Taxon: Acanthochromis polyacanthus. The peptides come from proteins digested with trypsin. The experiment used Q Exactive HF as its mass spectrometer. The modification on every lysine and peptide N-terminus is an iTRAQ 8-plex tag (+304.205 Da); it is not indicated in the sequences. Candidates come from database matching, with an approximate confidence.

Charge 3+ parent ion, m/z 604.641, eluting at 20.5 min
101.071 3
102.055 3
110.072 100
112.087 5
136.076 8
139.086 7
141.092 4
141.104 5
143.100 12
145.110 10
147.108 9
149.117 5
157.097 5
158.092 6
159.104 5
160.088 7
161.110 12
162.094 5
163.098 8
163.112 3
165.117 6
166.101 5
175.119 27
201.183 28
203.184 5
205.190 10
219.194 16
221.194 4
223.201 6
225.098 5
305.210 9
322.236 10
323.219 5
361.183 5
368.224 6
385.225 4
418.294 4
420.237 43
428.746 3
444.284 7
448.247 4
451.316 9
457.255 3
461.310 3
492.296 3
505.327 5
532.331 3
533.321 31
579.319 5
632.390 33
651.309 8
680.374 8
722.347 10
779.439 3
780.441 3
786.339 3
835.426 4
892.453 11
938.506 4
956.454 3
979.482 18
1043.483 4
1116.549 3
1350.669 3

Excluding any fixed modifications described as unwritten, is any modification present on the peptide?
Modified: yes (oxidation on M11).

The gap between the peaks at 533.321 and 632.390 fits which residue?
The distance between the peaks is 99.069, which fits the residue mass of valine (V), 99.068.

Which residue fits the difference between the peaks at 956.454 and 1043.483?
Subtraction gives 87.029, which matches the residue mass of serine (S) (87.032).

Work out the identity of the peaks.
175.119 = y1, 786.339 = y6, 956.454 = y8, 1043.483 = y9, 420.237 = b1, 533.321 = b2, 632.390 = b3, 385.225 = b4(2+), 428.746 = b5(2+), 457.255 = b6(2+), 158.092 = y1-17, 651.309 = y5-64, 722.347 = y6-64, 835.426 = y7-64, 892.453 = y8-64, 979.482 = y9-64, 448.247 = b6-18(2+), 505.327 = a2, 225.098 = internal HS, 102.055 = imm E, 110.072 = imm H, 112.087 = imm R-17, 136.076 = imm Y, 305.210 = tag ion

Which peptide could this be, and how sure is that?
DIVHSGLAYTM(+15.99)ER
How sure: 90%

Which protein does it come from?
glutamate dehydrogenase [NAD(P)(+)] (A0A3Q1G075), residues 488 to 500; number of other genes with the same peptide: 1.